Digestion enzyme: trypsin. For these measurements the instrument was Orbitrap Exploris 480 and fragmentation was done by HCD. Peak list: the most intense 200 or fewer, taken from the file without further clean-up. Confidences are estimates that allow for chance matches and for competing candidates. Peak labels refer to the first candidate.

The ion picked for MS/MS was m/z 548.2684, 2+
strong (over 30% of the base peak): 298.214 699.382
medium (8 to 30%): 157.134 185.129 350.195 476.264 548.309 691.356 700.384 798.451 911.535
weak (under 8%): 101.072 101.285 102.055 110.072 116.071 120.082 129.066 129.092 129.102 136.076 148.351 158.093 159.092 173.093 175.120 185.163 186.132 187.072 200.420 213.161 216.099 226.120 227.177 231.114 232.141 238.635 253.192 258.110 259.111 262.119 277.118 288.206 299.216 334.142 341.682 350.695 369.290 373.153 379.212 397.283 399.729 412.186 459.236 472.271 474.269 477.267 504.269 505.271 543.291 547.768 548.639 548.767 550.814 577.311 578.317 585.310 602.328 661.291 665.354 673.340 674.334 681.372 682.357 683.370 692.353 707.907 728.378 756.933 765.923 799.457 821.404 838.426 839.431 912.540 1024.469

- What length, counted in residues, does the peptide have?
  10 amino acid residues.

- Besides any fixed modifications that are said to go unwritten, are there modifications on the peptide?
  No, none.

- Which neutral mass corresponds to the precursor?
  The m/z less the proton mass (1.00728), all multiplied by 2, is 1094.522 Da.

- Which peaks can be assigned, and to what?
  476.264 is y4+, 691.356 is y6+, 838.426 is y7+, 577.311 is y5+, 175.120 is y1+, 102.055 is immonium E, 129.066 is b2+, 258.110 is b3+, 120.082 is immonium F, 692.353 is y6+ 13C, 839.431 is y7+ 13C, 477.267 is y4+ 13C, 673.340 is y6-H2O+, 674.334 is y6-NH3+, 821.404 is y7-NH3+, 232.141 is y2+, 459.236 is y4-NH3+, 101.072 is a2+, 578.317 is y5+ 13C, 379.212 is y3+, 259.111 is b3+ 13C, 158.093 is y1-NH3+

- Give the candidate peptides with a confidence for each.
  AGEFNTPFGR
Assignment confidence: 0.99
Likely co-fragmented peptide: ALLVPQGELR/2 at m/z 548.33, with 185.129 is b2+, 288.206 is y2+, 298.214 is b3+, 397.283 is b4+, 474.269 is y4+, 602.328 is y5+, 699.382 is y6+, 798.451 is y7+, 911.535 is y8+